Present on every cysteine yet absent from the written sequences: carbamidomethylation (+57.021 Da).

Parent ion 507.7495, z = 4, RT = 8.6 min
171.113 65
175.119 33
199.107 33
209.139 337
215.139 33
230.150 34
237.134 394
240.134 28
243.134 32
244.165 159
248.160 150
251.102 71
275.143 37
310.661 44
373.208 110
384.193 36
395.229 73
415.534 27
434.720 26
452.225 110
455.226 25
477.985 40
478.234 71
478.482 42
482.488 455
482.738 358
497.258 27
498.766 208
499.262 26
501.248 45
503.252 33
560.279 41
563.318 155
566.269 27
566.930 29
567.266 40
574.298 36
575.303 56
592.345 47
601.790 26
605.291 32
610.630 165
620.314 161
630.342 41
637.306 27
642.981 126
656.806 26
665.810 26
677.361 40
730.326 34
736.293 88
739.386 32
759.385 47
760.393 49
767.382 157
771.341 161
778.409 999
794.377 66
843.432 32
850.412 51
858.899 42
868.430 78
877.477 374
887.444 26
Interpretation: TPLEKEEAENQEEKPEK (very likely)
Modified residues: none; Elemental formula: C85H138N22O35; Matched intensity: 26%; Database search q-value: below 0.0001; Protein: Chromodomain-helicase-DNA-binding protein 3 (CHD3, Q12873); Protein positions: 1569-1585; Taxon: Homo sapiens; Neutral mass: 2026.969 Da
Identified fragments:
mz,ion
171.113,a(2)
199.107,b(2)
373.208,y(3)
482.488,y(16)++++
482.738,y(16)++++ M+1
501.248,y(8)++
610.630,y(15)+++
630.342,y(5)
642.981,y(16)+++
656.806,y(11)-H2O++
665.810,y(11)++
730.326,y(12)++
759.385,y(6)
794.377,y(13)++
858.899,y(14)++
887.444,y(7)
Likely interfering peptide: HVTNPAFTK, charge 2, m/z 507.77; its peaks: b(2) 237.134, y(2) 248.160, y(3) 395.229, b(4) 452.225, y(5) 563.318, b(6) 620.314, y(6) 677.361, b(7) 767.382, y(7) 778.409, b(8) 868.430, y(8) 877.477

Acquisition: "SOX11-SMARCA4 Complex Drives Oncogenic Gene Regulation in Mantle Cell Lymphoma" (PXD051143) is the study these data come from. Sample from Homo sapiens. Sample details: strain: JVM2; material: nuclear protein extract; genotype: BioID2-SOX11 fusion; treatment: doxycycline 0.1 ug/mL and biotin 50 uM; time: 24 h; extract: streptavidin pull-down of biotinylated proteins. The proteins were cleaved with trypsin. Peptides were fragmented with HCD and the spectra were recorded on Orbitrap Fusion Lumos.